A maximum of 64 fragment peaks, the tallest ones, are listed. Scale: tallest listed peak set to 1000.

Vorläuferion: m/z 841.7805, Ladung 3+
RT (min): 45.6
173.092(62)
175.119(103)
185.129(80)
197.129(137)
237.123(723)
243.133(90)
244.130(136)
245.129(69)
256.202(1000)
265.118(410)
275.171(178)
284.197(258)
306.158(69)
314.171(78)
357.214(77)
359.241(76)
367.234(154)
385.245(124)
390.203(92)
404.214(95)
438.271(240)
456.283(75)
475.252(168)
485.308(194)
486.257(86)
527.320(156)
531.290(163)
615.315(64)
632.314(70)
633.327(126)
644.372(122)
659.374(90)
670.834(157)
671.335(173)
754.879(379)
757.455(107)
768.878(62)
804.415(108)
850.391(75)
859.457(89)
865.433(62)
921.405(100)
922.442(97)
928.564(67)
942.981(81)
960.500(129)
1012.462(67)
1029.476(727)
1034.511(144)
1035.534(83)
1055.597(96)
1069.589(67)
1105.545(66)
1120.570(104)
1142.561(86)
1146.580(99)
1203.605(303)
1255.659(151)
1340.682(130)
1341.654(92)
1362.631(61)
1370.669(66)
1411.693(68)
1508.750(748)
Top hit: [+57.0215]-ILTAALEFVPAHGWTAEAIAEGAK
Conf.: 70%
Next best: n/a
Ion assignments:
* 275.17 = y3
* 404.21 = y4
* 475.25 = y5
* 659.37 = y7
* 859.46 = y9
* 960.50 = y10
* 1146.58 = y11
* 1203.61 = y12
* 670.83 = y13²⁺
* 1411.69 = y14
* 1508.75 = y15
* 754.88 = y15²⁺
* 804.42 = y16²⁺
* 1120.57 = y22²⁺
* 284.20 = b2
* 385.25 = b3
* 456.28 = b4
* 527.32 = b5
* 367.23 = b3-H2O
* 438.27 = b4-H2O
* 256.20 = a2
* 173.09 = TA internal
* 185.13 = AL internal
* 197.13 = VP internal
* 243.13 = LE internal
* 244.13 = TAA internal
* 306.16 = PAH internal
* 314.17 = ALE internal
* 357.21 = LTAA internal
* 390.20 = LEF internal
* 671.34 = y13²⁺ iso1

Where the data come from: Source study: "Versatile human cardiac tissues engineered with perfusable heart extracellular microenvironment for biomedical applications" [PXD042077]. Organism of origin: Sus scrofa domesticus. Experimental condition: material: decellularized heart extracellular matrix hydrogel. Protein cleavage by trypsin. Mass spectrometer Q Exactive HF, fragmentation HCD.